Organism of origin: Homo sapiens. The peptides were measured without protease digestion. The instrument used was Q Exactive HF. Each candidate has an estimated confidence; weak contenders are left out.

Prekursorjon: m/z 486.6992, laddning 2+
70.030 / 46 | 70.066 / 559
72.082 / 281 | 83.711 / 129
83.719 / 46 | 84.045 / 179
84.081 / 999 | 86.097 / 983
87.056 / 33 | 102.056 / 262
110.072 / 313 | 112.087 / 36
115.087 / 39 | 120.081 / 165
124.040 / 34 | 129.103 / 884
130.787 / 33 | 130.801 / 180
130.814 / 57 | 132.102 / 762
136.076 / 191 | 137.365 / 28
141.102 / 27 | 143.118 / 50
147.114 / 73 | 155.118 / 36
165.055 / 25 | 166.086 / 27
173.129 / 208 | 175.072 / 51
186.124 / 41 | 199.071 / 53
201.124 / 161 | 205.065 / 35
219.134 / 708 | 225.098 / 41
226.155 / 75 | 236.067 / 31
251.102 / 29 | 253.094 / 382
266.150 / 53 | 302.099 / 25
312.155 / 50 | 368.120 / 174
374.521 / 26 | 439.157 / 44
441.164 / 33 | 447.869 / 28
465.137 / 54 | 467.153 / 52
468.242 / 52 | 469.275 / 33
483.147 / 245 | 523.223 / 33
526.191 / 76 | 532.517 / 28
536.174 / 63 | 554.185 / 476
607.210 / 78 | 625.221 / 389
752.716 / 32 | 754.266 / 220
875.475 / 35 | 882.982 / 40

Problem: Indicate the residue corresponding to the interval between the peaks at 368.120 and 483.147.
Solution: The separation is 115.027, consistent with aspartate (D) at residue mass 115.027.

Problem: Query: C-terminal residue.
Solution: Leucine or isoleucine, i.e. L/I.

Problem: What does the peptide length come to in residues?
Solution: A total of 9 residues.

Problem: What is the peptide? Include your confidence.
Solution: DHDDAAESL
Est. probability: 99%

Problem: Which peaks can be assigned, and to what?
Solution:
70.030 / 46 [?] | 70.066 / 559 [?]
72.082 / 281 [?] | 83.711 / 129 [?]
83.719 / 46 [?] | 84.045 / 179 [imm. E-H2O]
84.081 / 999 [?] | 86.097 / 983 [imm. L/I]
87.056 / 33 [?] | 102.056 / 262 [imm. E]
110.072 / 313 [imm. H] | 112.087 / 36 [?]
115.087 / 39 [?] | 120.081 / 165 [?]
124.040 / 34 [?] | 129.103 / 884 [?]
130.787 / 33 [?] | 130.801 / 180 [?]
130.814 / 57 [?] | 132.102 / 762 [y1]
136.076 / 191 [?] | 137.365 / 28 [?]
141.102 / 27 [?] | 143.118 / 50 [?]
147.114 / 73 [?] | 155.118 / 36 [?]
165.055 / 25 [?] | 166.086 / 27 [?]
173.129 / 208 [?] | 175.072 / 51 [?]
186.124 / 41 [?] | 199.071 / 53 [?]
201.124 / 161 [y2-H2O] | 205.065 / 35 [?]
219.134 / 708 [y2] | 225.098 / 41 [a2]
226.155 / 75 [?] | 236.067 / 31 [?]
251.102 / 29 [?] | 253.094 / 382 [b2]
266.150 / 53 [?] | 302.099 / 25 [internal DDA]
312.155 / 50 [?] | 368.120 / 174 [b3]
374.521 / 26 [?] | 439.157 / 44 [internal HDDA]
441.164 / 33 [?] | 447.869 / 28 [?]
465.137 / 54 [b4-H2O] | 467.153 / 52 [?]
468.242 / 52 [?] | 469.275 / 33 [?]
483.147 / 245 [b4] | 523.223 / 33 [?]
526.191 / 76 [a5] | 532.517 / 28 [?]
536.174 / 63 [b5-H2O] | 554.185 / 476 [b5]
607.210 / 78 [b6-H2O] | 625.221 / 389 [b6]
752.716 / 32 [?] | 754.266 / 220 [b7]
875.475 / 35 [?] | 882.982 / 40 [?]

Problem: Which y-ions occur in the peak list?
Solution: y1 and y2.

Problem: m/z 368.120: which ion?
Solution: The peak at m/z 368.120 belongs to b3, i.e. the first 3 residues (DHD), charge 1+.